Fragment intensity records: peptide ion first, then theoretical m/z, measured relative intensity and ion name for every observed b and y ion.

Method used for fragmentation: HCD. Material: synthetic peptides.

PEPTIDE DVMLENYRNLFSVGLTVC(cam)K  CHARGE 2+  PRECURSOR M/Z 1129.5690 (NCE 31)
| 1751.879 | 870 | b15;
| 1638.794 | 1305 | b14;
| 1581.773 | 2610 | b13;
| 1482.705 | 1305 | b12;
| 1395.673 | 3044 | b11;
| 1248.604 | 1305 | b10;
| 1135.520 | 870 | b9;
| 1072.056 | 1740 | y18++;
| 1022.521 | 870 | y17++;
| 1010.534 | 870 | y9;
| 863.466 | 2174 | y8;
| 835.938 | 870 | y14++;
| 819.901 | 870 | b14++;
| 776.433 | 1305 | y7;
| 741.856 | 870 | b12++;
| 677.365 | 4783 | y6;
| 624.806 | 435 | b10++;
| 620.344 | 870 | y5;
| 507.260 | 3914 | y4;
| 406.212 | 2610 | y3;
| 346.143 | 2174 | b3;
| 307.143 | 10000 | y2;
| 215.103 | 1740 | b2;
| 147.113 | 870 | y1

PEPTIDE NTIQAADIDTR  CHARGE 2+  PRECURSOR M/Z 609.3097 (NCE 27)
| 1002.521 | 3201 | y9;
| 889.437 | 10000 | y8;
| 761.379 | 7998 | y7;
| 690.342 | 3899 | y6;
| 619.305 | 1600 | y5;
| 528.278 | 500 | b5;
| 504.278 | 1200 | y4;
| 501.764 | 700 | y9++;
| 457.241 | 400 | b4;
| 445.222 | 400 | y8++;
| 391.194 | 600 | y3;
| 329.182 | 1600 | b3;
| 276.167 | 3000 | y2;
| 216.098 | 3899 | b2;
| 175.119 | 200 | y1

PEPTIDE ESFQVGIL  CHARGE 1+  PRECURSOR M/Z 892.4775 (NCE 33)
| 761.383 | 1801 | b7;
| 648.299 | 2900 | b6;
| 591.277 | 3201 | b5;
| 492.209 | 10000 | b4;
| 401.276 | 1300 | y4;
| 364.150 | 2600 | b3;
| 217.082 | 2600 | b2

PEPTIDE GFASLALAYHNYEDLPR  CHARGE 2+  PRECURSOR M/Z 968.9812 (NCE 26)
| 1665.791 | 800 | b15;
| 1661.828 | 200 | y14;
| 1574.796 | 500 | y13;
| 1552.707 | 2300 | b14;
| 1461.712 | 3799 | y12;
| 1437.680 | 500 | b13;
| 1390.675 | 4199 | y11;
| 1277.591 | 8301 | y10;
| 1206.554 | 7900 | y9;
| 1145.574 | 600 | b11;
| 1043.490 | 7798 | y8;
| 1031.531 | 1600 | b10;
| 940.471 | 200 | y16++;
| 906.432 | 4199 | y7;
| 894.472 | 1000 | b9;
| 866.936 | 1500 | y15++;
| 831.418 | 2200 | y14++;
| 792.389 | 1500 | y6;
| 787.902 | 1500 | y13++;
| 731.360 | 3101 | y12++;
| 695.841 | 2200 | y11++;
| 660.372 | 1899 | b7;
| 639.299 | 900 | y10++;
| 629.325 | 1100 | y5;
| 603.781 | 400 | y9++;
| 547.287 | 2700 | b6;
| 522.249 | 400 | y8++;
| 500.283 | 1801 | y4;
| 476.250 | 1200 | b5;
| 385.256 | 10000 | y3;
| 363.166 | 1600 | b4;
| 276.134 | 1500 | b3;
| 272.172 | 3401 | y2;
| 205.097 | 1300 | b2;
| 175.119 | 700 | y1

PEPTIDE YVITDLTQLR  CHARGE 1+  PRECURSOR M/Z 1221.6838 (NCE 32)
| 1047.572 | 500 | b9;
| 934.488 | 400 | b8;
| 806.429 | 300 | b7;
| 745.420 | 500 | y6;
| 705.382 | 700 | b6;
| 630.393 | 10000 | y5;
| 592.298 | 1600 | b5;
| 517.309 | 600 | y4;
| 376.223 | 600 | b3;
| 288.203 | 800 | y2;
| 263.139 | 1100 | b2;
| 175.119 | 2700 | y1

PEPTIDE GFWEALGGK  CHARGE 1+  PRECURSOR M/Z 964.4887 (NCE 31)
| 818.383 | 1000 | b8;
| 760.399 | 3201 | y7;
| 704.340 | 3401 | b6;
| 591.256 | 7798 | b5;
| 574.320 | 4600 | y6;
| 520.219 | 5498 | b4;
| 445.277 | 10000 | y5;
| 391.176 | 3000 | b3;
| 374.240 | 10000 | y4;
| 261.156 | 6899 | y3

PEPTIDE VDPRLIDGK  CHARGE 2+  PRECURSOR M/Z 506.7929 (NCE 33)
| 809.452 | 300 | b7;
| 798.483 | 1300 | y7;
| 545.329 | 100 | y5;
| 399.745 | 10000 | y7++;
| 319.161 | 400 | y3;
| 215.103 | 300 | b2;
| 204.134 | 4600 | y2;
| 147.113 | 1100 | y1

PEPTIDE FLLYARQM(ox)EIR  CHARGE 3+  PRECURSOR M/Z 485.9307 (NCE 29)
| 654.858 | 1899 | y10++;
| 598.316 | 10000 | y9++;
| 541.774 | 3501 | y8++;
| 460.243 | 800 | y7++;
| 374.244 | 100 | b3;
| 288.203 | 1600 | y2;
| 261.160 | 1801 | b2;
| 175.119 | 500 | y1

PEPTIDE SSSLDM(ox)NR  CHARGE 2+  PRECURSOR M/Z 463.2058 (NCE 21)
| 838.372 | 500 | y7;
| 751.340 | 10000 | y6;
| 664.308 | 4099 | y5;
| 551.224 | 9199 | y4;
| 490.214 | 300 | b5;
| 436.197 | 1500 | y3;
| 419.690 | 2200 | y7++;
| 376.174 | 6099 | y6++;
| 375.187 | 700 | b4;
| 332.658 | 1100 | y5++;
| 289.162 | 600 | y2;
| 262.103 | 1000 | b3;
| 175.119 | 400 | y1;
| 175.071 | 5698 | b2

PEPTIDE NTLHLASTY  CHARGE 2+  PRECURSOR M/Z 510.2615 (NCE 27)
| 905.473 | 200 | y8;
| 838.442 | 1100 | b8;
| 804.425 | 900 | y7;
| 737.394 | 2100 | b7;
| 691.341 | 300 | y6;
| 650.362 | 4399 | b6;
| 579.325 | 2400 | b5;
| 554.282 | 100 | y5;
| 466.241 | 1899 | b4;
| 370.161 | 400 | y3;
| 329.182 | 100 | b3;
| 325.685 | 200 | b6++;
| 283.129 | 3000 | y2;
| 216.098 | 900 | b2;
| 182.081 | 10000 | y1

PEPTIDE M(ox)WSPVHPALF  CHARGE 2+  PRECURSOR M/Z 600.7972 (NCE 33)
| 1053.552 | 1600 | y9;
| 1035.508 | 800 | b9;
| 867.472 | 8599 | y8;
| 780.440 | 7202 | y7;
| 754.334 | 2000 | b6;
| 617.275 | 1300 | b5;
| 584.319 | 3000 | y5;
| 518.258 | 700 | b9++;
| 461.716 | 1801 | b8++;
| 447.260 | 6401 | y4;
| 426.197 | 400 | b7++;
| 421.154 | 5000 | b3;
| 377.671 | 1400 | b6++;
| 350.207 | 400 | y3;
| 334.122 | 10000 | b2;
| 279.170 | 3201 | y2;
| 166.086 | 6499 | y1

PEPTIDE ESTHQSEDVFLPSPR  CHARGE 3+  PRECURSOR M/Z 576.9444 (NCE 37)
| 1160.485 | 500 | b10;
| 1013.417 | 1600 | b9;
| 914.349 | 3201 | b8;
| 799.322 | 300 | b7;
| 716.409 | 2000 | y6;
| 670.279 | 200 | b6;
| 583.247 | 800 | b5;
| 569.341 | 1899 | y5;
| 456.257 | 10000 | y4;
| 455.188 | 400 | b4;
| 359.204 | 800 | y3;
| 272.172 | 1100 | y2;
| 228.632 | 1600 | y4++;
| 217.082 | 100 | b2;
| 175.119 | 800 | y1